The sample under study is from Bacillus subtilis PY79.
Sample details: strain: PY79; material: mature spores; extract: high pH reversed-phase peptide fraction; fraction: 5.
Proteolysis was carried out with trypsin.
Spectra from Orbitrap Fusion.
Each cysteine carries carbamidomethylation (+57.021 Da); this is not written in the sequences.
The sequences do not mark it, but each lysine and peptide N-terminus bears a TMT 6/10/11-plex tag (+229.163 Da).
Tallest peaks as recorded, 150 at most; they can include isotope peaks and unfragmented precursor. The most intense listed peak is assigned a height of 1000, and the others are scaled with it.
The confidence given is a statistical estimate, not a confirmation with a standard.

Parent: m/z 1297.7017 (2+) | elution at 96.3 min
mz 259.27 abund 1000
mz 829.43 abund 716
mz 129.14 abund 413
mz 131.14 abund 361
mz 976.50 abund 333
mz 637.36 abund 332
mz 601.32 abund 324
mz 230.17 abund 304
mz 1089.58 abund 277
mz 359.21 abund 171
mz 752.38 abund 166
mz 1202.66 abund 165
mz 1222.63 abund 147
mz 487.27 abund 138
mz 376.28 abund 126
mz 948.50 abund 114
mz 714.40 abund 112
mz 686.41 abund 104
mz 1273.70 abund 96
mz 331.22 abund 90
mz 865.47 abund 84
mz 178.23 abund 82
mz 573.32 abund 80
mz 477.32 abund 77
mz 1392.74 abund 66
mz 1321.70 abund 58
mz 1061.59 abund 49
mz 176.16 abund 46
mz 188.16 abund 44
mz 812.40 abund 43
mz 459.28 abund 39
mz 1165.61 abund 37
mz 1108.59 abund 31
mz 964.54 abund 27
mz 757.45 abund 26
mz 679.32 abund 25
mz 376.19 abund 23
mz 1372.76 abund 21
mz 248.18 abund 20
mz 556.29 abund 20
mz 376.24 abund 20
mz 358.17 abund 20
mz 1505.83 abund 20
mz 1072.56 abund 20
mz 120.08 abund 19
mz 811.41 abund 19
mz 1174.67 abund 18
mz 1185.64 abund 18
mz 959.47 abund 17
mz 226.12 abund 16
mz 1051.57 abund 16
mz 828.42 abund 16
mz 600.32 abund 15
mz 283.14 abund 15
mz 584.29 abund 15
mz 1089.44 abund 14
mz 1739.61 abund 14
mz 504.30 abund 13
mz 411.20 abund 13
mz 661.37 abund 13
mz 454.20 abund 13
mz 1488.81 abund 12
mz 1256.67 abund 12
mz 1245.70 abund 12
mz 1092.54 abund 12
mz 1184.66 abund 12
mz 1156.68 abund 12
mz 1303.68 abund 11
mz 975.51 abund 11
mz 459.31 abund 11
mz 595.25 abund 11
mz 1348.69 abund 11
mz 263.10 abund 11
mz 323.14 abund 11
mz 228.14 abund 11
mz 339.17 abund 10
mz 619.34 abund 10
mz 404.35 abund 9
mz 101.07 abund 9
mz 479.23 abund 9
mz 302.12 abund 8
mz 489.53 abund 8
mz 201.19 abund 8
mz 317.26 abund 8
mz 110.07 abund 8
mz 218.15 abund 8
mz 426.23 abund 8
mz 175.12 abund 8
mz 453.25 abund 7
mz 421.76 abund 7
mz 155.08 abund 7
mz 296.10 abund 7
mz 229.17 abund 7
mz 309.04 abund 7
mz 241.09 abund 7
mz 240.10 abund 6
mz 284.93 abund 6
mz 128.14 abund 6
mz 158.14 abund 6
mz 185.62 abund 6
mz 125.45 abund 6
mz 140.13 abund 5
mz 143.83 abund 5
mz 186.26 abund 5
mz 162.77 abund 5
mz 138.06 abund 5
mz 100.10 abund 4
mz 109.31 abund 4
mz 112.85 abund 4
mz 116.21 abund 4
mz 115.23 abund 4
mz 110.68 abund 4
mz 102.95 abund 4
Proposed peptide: EQNIDFLLAVGGGSVIDCTK [99%]
Molecular formula: C108[13C]8H190N26[15N]2O36S | Calculated monoisotopic mass: 2593.3827 Da | Error: +2.4 ppm | Protein's organism: Bacillus subtilis | Neutral mass: 2593.389 Da | Residues the ladder does not order: none
Annotation: 829.43: b5, 129.14: reporter, 131.14: reporter, 976.50: b6, 637.36: y3, 601.32: b3, 230.17: whole tag, 1089.58: b7, 359.21: b1, 752.38: y4, 1202.66: b8, 1222.63: y10, 487.27: b2, 376.28: y1, 948.50: a6, 714.40: b4, 686.41: a4, 1273.70: b9, 331.22: a1, 865.47: y5, 573.32: a3, 477.32: y2, 1392.74: y12, 1321.70: y11, 1061.59: a7, 812.40: b5-NH3, 459.28: a2, 1165.61: y9, 1108.59: y8, 964.54: y6, 376.19: internal IDF, 1505.83: y13, 1072.56: b7-NH3, 120.08: Imm-F, 811.41: b5-H2O, 1174.67: a8, 1185.64: b8-NH3, 959.47: b6-NH3, 1051.57: y7, 584.29: b3-NH3, 1256.67: b9-NH3, 1184.66: b8-H2O, 1303.68: y11-H2O, 459.31: y2-H2O, 263.10: internal DF, 228.14: internal NI, 619.34: y3-H2O, 101.07: Imm-Q, 128.14: reporter